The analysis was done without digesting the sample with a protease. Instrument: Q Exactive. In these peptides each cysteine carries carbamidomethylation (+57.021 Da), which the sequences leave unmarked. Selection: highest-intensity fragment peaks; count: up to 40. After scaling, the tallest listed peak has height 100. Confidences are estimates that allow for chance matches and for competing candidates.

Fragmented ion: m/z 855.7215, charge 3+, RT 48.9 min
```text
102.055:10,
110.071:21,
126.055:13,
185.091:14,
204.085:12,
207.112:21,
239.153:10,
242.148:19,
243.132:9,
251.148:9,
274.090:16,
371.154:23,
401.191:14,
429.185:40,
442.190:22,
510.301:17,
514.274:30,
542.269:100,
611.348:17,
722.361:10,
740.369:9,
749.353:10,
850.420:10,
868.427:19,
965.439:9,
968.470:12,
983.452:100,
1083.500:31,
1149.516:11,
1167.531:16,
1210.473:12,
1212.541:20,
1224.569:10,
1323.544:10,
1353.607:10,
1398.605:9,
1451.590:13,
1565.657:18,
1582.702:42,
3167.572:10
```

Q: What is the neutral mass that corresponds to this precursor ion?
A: 2564.143 Da, which is the difference m/z − 1.00728 multiplied by 3.

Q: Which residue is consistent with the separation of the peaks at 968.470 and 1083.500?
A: The spacing comes out at 115.030. That corresponds to aspartate (D), residue mass 115.027.

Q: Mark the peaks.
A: 510.30 (y4), 611.35 (y5), 968.47 (y8), 1083.50 (y9), 1212.54 (y10), 1398.61 (y12), 1582.70 (y14), 429.19 (b4), 542.27 (b5), 740.37 (b7), 868.43 (b8), 983.45 (b9), 1167.53 (b11), 1353.61 (b13), 242.15 (y2-H2O), 243.13 (y2-NH3), 1565.66 (y14-NH3), 722.36 (b7-H2O), 850.42 (b8-H2O), 965.44 (b9-H2O), 1149.52 (b11-H2O), 207.11 (a2), 401.19 (a4), 514.27 (a5), 185.09 (internal PS), 251.15 (internal HL), 371.15 (internal PSGE), 442.19 (internal PTQD), 102.06 (imm E), 110.07 (imm H)

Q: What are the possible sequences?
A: SFGHLPTQDPSGEEDDNQTHLQI
Certainty: high, 99%